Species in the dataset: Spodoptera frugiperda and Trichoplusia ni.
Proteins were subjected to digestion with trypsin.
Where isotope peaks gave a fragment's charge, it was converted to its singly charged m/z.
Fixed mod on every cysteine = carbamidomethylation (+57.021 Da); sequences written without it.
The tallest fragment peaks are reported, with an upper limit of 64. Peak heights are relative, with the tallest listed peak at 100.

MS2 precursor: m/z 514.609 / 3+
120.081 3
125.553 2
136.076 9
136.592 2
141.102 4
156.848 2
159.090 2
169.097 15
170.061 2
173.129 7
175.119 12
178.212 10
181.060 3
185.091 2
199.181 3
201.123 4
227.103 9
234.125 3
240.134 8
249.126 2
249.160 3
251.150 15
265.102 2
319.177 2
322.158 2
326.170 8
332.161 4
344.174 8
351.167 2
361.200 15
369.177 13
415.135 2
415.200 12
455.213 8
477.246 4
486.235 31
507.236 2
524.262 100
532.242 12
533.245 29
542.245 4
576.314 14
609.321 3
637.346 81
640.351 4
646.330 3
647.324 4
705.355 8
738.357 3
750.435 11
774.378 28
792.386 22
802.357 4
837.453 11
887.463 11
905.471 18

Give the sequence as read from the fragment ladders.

Precursor m/z 514.609 at 3+ works out to 1540.805 Da neutral mass.

Starting from water plus a proton (19.018), the y series reads from the C-terminus:
y1 175.119: +156.101 = R
y2 361.200: +186.081 = W
y3 524.262: +163.062 = Y
y4 637.346: +113.084 = L/I
y5 750.435: +113.089 = L/I
y6 837.453: +87.018 = S
From: last y ion; to: whole peptide (MH+); difference: 704.36 = a gap, not read here

b ladder as read from the N-terminus, with a proton (1.007) as the base:
b2 251.150: +250.143 = tentatively H + L/I, order unknown
b4 477.246: +226.096 = tentatively E + P, order unknown
b5 576.314: +99.068 = V
b6 705.355: +129.041 = E
b7 792.386: +87.031 = S
b8 905.471: +113.085 = L/I

Reading, N- to C-terminus: <250.143><226.096>VESLLYWR (unresolved stretches are given as masses). Each L may be isoleucine.

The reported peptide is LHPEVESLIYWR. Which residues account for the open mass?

LH weighs 250.143, for the gap of 250.143.
PE weighs 226.095, for the gap of 226.096.
Calculated mass 1540.804 Da; observed 1540.805 Da.

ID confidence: very strong
Peak identities:
175.12	y1
361.20	y2
524.26	y3
637.35	y4
319.18	y4^2
750.44	y5
837.45	y6
646.33	y10^2
251.15	b2
477.25	b4
576.31	b5
705.36	b6
792.39	b7
905.47	b8
344.17	y2-17
507.24	y3-17
774.38	b7-18
887.46	b8-18
173.13	int. SL-28
201.12	int. SL
227.10	int. PE
326.17	int. PEV
455.21	int. PEVE
542.25	int. PEVES
136.08	Y immonium
159.09	W immonium